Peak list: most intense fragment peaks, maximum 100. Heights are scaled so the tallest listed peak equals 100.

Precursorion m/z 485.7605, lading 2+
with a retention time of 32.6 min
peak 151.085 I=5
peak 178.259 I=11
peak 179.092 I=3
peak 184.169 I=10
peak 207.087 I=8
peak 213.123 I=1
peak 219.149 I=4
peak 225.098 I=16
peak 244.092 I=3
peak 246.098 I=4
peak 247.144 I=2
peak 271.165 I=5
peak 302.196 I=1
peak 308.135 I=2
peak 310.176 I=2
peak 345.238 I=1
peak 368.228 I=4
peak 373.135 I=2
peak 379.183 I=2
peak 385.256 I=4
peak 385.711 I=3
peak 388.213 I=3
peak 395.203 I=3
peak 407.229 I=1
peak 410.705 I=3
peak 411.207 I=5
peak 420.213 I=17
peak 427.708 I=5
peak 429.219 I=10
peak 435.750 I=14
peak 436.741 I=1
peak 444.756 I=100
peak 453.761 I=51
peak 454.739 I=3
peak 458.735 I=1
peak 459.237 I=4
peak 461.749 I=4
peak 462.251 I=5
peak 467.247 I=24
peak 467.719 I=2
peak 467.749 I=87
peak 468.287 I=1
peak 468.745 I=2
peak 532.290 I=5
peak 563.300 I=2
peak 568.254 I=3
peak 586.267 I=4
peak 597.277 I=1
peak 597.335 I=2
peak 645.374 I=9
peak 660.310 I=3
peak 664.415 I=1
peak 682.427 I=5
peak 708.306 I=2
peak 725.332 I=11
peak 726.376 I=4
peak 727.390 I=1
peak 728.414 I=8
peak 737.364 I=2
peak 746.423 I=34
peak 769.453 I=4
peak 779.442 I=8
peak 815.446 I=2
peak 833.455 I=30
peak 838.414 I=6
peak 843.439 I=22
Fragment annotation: y3 +PRL = 385.256 | y4 +M[Oxidation] = 532.290 | y5 +I = 645.374 | y6 +T = 746.423 | y7 +S = 833.455 | b2 +HS = 225.098 | b5 +TIM[Oxidation] = 586.267 | b7^2+ +PR = 420.213 | y3-NH3 = 368.228 | y6-CH4SO = 682.427 | y6-H2O = 728.414 | y7-CH4SO = 769.453 | y7-H2O = 815.446 | b2-H2O = 207.087 | b3-H2O = 308.135 | b5-H2O = 568.254 | b7-H2O^2+ = 411.207 | p-CH4SO^2+ = 453.761
Proposed peptide: HSTIM[Oxidation]PRL 99%
Calculated mass: 969.5066 Da
Precursor mass error: -0.1 ppm
Intensity explained: 35%
Species: Homo sapiens
Neutral mass: 969.506 Da

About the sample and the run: The sample was sourced from Homo sapiens. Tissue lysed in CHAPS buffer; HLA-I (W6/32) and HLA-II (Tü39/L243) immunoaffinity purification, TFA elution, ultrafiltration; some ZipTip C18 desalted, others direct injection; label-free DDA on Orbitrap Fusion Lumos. The sample: material: brain tumor tissue; clinical group: medulloblastoma; extract: HLA class I immunoprecipitation (W6/32). The peptides were not produced by a protease digestion step. Acquisition details: instrument Orbitrap Fusion Lumos, fragmentation CID.